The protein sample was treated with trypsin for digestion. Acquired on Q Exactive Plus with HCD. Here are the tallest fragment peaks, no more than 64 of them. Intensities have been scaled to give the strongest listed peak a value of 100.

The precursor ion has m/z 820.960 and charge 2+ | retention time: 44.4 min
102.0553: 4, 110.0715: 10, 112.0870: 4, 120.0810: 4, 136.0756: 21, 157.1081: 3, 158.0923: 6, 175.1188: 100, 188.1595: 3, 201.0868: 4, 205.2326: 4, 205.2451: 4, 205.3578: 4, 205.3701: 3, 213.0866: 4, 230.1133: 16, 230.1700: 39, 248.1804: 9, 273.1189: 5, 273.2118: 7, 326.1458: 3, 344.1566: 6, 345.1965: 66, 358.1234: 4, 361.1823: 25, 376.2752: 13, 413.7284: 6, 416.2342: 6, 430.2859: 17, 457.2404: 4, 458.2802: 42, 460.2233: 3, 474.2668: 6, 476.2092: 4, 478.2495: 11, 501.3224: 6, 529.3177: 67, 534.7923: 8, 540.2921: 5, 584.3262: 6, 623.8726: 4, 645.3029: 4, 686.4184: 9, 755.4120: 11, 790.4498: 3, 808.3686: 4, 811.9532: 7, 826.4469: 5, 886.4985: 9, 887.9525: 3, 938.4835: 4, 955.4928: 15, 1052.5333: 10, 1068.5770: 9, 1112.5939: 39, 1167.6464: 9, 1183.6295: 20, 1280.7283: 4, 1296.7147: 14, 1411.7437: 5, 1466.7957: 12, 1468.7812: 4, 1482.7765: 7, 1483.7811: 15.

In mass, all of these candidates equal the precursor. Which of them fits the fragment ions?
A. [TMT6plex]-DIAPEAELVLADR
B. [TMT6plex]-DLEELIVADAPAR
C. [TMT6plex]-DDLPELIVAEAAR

Selected: A, [TMT6plex]-DIAPEAELVLADR.

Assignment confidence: 99%
Marked peaks:
| m/z | ion |
|---|---|
| 175.1188 | y1+ |
| 529.3177 | b3+ |
| 345.1965 | b1+ |
| 458.2802 | b2+ |
| 230.1700 | tag ion |
| 1112.5939 | y10+ |
| 361.1823 | y3+ |
| 1183.6295 | y11+ |
| 430.2859 | a2+ |
| 955.4928 | b7+ |
| 1296.7147 | y12+ |
| 1466.7957 | b12+ |
| 755.4120 | b5+ |
| 686.4184 | y6+ |
| 1068.5770 | b8+ |
| 1167.6464 | b9+ |
| 886.4985 | y8+ |
| 811.9532 | precursor-H2O++ |
| 158.0923 | y1-NH3+ |
| 344.1566 | y3-NH3+ |
| 501.3224 | a3+ |
| 474.2668 | y4+ |
| 826.4469 | b6+ |
| 273.1189 | y2-NH3+ |
| 457.2404 | y4-NH3+ |
| 201.0868 | int. EA |
| 102.0553 | E immonium |
| 112.0870 | R-NH3 immonium |
| 1280.7283 | b10+ |
| 157.1081 | y1-H2O+ |